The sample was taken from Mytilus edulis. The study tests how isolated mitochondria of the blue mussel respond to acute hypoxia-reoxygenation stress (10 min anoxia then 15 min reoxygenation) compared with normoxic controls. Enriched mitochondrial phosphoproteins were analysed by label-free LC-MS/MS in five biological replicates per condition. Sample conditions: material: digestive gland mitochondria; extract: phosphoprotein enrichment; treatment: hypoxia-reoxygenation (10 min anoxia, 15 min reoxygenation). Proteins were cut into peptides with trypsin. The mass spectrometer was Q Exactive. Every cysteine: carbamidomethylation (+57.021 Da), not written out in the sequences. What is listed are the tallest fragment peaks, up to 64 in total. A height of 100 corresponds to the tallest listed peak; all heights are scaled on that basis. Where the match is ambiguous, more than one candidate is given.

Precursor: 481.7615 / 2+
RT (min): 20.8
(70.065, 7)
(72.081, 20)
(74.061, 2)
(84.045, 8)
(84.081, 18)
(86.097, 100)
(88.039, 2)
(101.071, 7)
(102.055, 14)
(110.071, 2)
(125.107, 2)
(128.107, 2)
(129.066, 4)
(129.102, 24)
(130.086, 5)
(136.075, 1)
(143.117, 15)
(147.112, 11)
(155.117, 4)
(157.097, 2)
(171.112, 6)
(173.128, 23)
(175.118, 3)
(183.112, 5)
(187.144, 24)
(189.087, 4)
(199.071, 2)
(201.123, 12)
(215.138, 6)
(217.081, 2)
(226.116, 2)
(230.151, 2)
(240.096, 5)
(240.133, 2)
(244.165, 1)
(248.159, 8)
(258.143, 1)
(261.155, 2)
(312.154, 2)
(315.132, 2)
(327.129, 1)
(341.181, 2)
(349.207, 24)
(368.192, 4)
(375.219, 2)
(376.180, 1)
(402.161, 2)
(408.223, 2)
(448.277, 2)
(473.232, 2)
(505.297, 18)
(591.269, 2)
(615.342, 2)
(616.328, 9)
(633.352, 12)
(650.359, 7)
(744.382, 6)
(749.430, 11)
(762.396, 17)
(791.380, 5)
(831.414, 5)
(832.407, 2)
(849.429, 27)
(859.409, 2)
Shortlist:
1) LSEQGVTTK (firm)
Mods: none | Formula: C40H71N11O16 | Monoisotopic mass: 961.5080 Da | Error: +0.4 ppm | Matched intensity: 76% | Cleavages seen: 8 of 8 | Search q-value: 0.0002 | Protein: PXN (MEDL_15330, A0A8S3R120) | Taxon: Mytilus edulis | Residues whose order the peaks leave open: none
Labelled peaks: y1+ = 147.112, y2+ = 248.159, y3+ = 349.207, y4+ = 448.277, y5+ = 505.297, y6+ = 633.352, y7+ = 762.396, y8+ = 849.429, b2+ = 201.123, y1-H2O+ = 129.102, y1-NH3+ = 130.086, y2-H2O+ = 230.151, y6-H2O+ = 615.342, y6-NH3+ = 616.328, y7-H2O+ = 744.382, y8-H2O+ = 831.414, y8-NH3+ = 832.407, b2-H2O+ = 183.112, b3-H2O+ = 312.154, a2+ = 173.128, GV internal = 157.097, SE-CO internal = 189.087, SE-H2O internal = 199.071, SE internal = 217.081, GVT-H2O internal = 240.133, GVT internal = 258.143, EQG internal = 315.132, SEQG internal = 402.161, V immonium = 72.081, T immonium = 74.061, E-H2O immonium = 84.045, K-NH3 immonium = 84.081, L/I immonium = 86.097, Q immonium = 101.071, E immonium = 102.055